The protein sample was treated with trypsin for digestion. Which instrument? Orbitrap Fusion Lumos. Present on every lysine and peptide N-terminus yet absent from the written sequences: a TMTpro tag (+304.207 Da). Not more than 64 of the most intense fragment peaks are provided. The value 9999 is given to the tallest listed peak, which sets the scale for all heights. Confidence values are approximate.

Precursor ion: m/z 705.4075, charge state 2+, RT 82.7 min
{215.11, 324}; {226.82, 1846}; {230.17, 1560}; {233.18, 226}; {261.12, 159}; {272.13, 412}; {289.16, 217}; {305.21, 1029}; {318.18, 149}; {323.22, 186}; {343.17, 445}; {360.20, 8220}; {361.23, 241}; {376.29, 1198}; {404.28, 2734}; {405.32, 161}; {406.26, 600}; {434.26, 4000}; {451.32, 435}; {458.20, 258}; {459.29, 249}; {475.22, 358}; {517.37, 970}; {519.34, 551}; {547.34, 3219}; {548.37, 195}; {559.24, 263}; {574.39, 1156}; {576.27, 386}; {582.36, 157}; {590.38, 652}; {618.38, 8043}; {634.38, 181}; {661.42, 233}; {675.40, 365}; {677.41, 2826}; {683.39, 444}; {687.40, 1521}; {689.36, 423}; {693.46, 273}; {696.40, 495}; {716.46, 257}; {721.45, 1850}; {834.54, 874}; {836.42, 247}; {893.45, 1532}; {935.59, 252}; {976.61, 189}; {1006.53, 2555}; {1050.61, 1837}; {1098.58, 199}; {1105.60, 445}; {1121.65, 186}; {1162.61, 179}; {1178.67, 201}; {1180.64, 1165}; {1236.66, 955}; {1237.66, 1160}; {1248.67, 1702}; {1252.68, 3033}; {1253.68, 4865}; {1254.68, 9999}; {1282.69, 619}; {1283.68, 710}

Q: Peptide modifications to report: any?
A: No, there is none to report.

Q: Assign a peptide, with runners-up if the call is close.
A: VLGFITDAGGR (0.99)

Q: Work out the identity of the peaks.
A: 360.20 = y_4, 404.28 = b_1, 1006.53 = y_10, 721.45 = b_4, 1050.61 = b_7, 893.45 = y_9, 376.29 = a_1, 574.39 = b_3, 305.21 = whole tag, 517.37 = b_2, 834.54 = b_5, 696.40 = p-18(2+), 343.17 = y_4-17, 689.36 = y_7, 272.13 = y_3-17, 576.27 = y_6, 475.22 = y_5, 215.11 = y_2-17, 693.46 = a_4, 559.24 = y_6-17, 458.20 = y_5-17, 935.59 = b_6, 836.42 = y_8, 289.16 = y_3, 1178.67 = b_9, 1121.65 = b_8, 318.18 = internal-LGF

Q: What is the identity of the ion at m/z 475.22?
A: Peak m/z 475.22 -> y_5: the last 5 residues (DAGGR), charge 1+.